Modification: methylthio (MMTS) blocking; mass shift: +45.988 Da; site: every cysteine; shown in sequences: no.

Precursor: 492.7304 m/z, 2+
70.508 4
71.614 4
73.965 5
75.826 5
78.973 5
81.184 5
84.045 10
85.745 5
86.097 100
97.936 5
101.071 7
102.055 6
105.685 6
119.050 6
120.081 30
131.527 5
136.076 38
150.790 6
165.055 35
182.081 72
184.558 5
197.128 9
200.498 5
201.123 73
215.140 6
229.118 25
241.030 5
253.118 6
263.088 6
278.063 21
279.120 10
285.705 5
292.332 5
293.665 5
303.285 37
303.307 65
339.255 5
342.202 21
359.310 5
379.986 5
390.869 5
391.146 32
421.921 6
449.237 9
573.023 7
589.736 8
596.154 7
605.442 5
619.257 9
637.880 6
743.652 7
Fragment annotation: 182.081 y_1 | 253.118 y_2 | 229.118 b_2 | 342.202 b_3 | 619.257 b_5 | 201.123 a_2 | 263.088 internal IC | 278.063 internal CQ | 391.146 internal ICQ | 84.045 imm(Q-NH3) | 86.097 imm(L/I) | 101.071 imm(Q) | 136.076 imm(Y)
Peptide: DIICQIAY (98%)
Formula: C43H69N9O13S2
Precursor mass error: +0.6 ppm
Share of listed intensity explained: 54%
Backbone bonds with an ion: 5 of 7
Precursor neutral mass: 983.446 Da
Termini: one end was not made by the enzyme

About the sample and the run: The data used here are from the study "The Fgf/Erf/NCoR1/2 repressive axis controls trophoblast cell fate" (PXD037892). Source species: Mus musculus. Recorded for this sample: strain: TSGFP trophoblast stem cell line; material: trophoblast stem cells; genotype: Tbl1x-3xFlag overexpression; treatment: PD0325901; dose: 3 µM; extract: anti-FLAG co-immunoprecipitation of nuclear extract, on-bead digest; method: Q Exactive HF. Digested with trypsin. Fragmentation mode: HCD.